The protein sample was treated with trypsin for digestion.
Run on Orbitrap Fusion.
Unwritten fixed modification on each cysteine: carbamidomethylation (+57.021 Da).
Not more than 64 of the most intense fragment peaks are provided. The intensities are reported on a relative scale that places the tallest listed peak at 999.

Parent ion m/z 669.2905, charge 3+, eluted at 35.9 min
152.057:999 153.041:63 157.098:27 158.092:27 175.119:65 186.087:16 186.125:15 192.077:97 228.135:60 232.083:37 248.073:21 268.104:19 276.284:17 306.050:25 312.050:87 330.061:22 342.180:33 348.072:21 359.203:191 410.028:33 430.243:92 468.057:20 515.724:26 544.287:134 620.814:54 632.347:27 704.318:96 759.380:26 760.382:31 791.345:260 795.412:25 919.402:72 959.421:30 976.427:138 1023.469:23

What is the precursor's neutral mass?
Result 2004.850 Da; calc: (m/z − 1.00728) × 3.

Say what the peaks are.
[(175.119, "y1 +R"), (359.203, "y3 +PS"), (430.243, "y4 +A"), (544.287, "y5 +N"), (704.318, "y6 +C"), (791.345, "y7 +S"), (919.402, "y8 +Q"), (976.427, "y9 +G"), (157.098, "b2 +GV"), (515.724, "b9++"), (158.092, "y1-NH3"), (342.180, "y3-NH3"), (1023.469, "b10-CH4SO")]

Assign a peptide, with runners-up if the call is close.
- GVLHM[Oxidation]M[Oxidation]NNTGQSCNAPSR 0.99

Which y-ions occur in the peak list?
y1, y3, y4, y5, y6, y7, y8 and y9.

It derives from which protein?
Aldehyde dehydrogenase family protein (SPO3382, Q5LN30, Ruegeria pomeroyi), residues 270 to 287.

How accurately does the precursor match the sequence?
Referenced to the computed m/z of 669.2927, the error is -3.4 ppm.

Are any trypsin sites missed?
None.